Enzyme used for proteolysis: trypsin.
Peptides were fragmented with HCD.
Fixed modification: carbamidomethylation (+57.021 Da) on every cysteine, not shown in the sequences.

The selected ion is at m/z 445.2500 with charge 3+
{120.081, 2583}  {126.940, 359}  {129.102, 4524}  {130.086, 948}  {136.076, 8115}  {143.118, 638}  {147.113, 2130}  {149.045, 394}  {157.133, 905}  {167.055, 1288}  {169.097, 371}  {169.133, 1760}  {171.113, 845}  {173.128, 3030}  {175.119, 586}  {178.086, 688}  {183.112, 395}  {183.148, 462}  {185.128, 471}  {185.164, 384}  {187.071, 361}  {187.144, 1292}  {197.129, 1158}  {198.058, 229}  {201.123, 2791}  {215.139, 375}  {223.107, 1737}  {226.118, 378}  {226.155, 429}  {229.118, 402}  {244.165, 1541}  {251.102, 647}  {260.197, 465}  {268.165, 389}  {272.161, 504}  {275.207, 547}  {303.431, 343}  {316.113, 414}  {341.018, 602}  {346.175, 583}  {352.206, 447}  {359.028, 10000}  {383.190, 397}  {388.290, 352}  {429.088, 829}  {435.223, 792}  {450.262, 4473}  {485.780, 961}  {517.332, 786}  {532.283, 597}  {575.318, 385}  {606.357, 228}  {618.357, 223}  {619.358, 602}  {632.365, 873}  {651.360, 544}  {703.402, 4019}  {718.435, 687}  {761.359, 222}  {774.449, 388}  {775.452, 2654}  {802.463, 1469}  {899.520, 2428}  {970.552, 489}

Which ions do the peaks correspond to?
y1-H2O: 129.10
y1-NH3: 130.09
Y immonium: 136.08
int(VA-CO): 143.12
y1: 147.11
int(LA-CO): 157.13
int(AP): 169.10
int(PV-CO): 169.13
int(VA): 171.11
int(SL-CO): 173.13
int(SL-H2O): 183.11
int(LA): 185.13
int(AD): 187.07
int(PV): 197.13
int(SL): 201.12
a2: 223.11
b2: 251.10
int(APV): 268.17
int(SLA): 272.16
y2: 275.21
int(ADE): 316.11
b3-H2O: 346.18
y6++: 352.21
int(PVAD): 383.19
y3: 388.29
b4: 435.22
y8++: 450.26
y9++: 485.78
y4: 517.33
y5: 632.37
y6: 703.40
y7: 802.46
y8: 899.52
y9: 970.55

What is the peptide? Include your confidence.
1. YSLAPVADELKK (confidence 0.99)

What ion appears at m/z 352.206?
Peak m/z 352.206 -> y6++: the last 6 residues (ADELKK), charge 2+.

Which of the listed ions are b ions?
b2 and b4.

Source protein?
Phosphoglycerate kinase (PGK1, A0A2B4SI43), residues 15 to 26.

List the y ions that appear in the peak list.
y1, y2, y3, y4, y5, y6, y7, y8 and y9.